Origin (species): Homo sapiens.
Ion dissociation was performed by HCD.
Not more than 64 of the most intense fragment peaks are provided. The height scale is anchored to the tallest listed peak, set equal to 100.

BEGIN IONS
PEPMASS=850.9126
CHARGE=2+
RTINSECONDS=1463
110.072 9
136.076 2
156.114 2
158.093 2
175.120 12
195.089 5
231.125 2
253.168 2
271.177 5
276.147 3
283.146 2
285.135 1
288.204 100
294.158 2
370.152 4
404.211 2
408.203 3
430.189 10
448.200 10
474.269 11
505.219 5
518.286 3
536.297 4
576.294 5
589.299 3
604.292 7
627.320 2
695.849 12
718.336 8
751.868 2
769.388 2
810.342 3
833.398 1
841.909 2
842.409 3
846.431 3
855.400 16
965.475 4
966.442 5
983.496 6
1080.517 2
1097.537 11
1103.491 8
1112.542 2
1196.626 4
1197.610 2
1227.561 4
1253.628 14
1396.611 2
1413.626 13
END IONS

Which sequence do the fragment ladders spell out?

Since the precursor at m/z 850.9126 has charge 2+, its neutral mass is 1699.811 Da.

y series | from C-terminus | start H2O + H+ (19.018):
y1 175.120: +156.102 = R
y2 288.204: +113.084 = L/I
y 474.269: +186.065 = a gap that could be W, or A + D, or E + G
y 589.299: +115.030 = D
y 855.400: +266.101 = a gap that could be E + H
y 1097.537: +242.137 = a gap that could be E + L/I, or K + N
y 1253.628: +156.091 = a gap that could be R, or G + V
Gap from the last y ion to MH+: 447.19 = residues left unassigned

b series, reading in from the N-terminus, initial value a proton (1.007):
b 448.200: +447.193 = residues left unassigned
b 505.219: +57.019 = G
b 604.292: +99.073 = V
b 718.336: +114.044 = N
b 846.431: +128.095 = K
b 983.496: +137.065 = H
b 1112.542: +129.046 = E
b 1227.561: +115.019 = D
b 1413.626: +186.065 = a gap that could be W, or A + D, or E + G
Whole peptide (MH+, less water) minus the last b ion: 269.18 = a gap that could be L/I + R

That gives [447.193]GVNKHED[186.065]LR; these steps do not settle the rest. Read L as L or I.

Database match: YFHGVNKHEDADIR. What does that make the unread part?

YFH weighs 447.191, for the gap of 447.193.
AD weighs 186.064, for the gap of 186.065.
Whole peptide: calculated 1699.807 Da, measured 1699.811.

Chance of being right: 99%
Fragment assignments: {"H immonium": 110.072, "Y immonium": 136.076, "y1-NH3": 158.093, "y1": 175.120, "internal HG": 195.089, "y2-NH3": 271.177, "a2": 283.146, "internal FH": 285.135, "y2": 288.204, "internal HGV": 294.158, "internal HGVN": 408.203, "b3-H2O": 430.189, "b3": 448.200, "y4": 474.269, "b4": 505.219, "a5": 576.294, "y5": 589.299, "b5": 604.292, "y11^2+": 627.320, "y12^2+": 695.849, "b6": 718.336, "y13^2+": 769.388, "prec-H2O^2+": 841.909, "prec-NH3^2+": 842.409, "b7": 846.431, "y7": 855.400, "b8-H2O": 965.475, "b8": 983.496, "y9-NH3": 1080.517, "y9": 1097.537, "b9": 1112.542, "b10": 1227.561, "y11": 1253.628, "b12-NH3": 1396.611, "b12": 1413.626}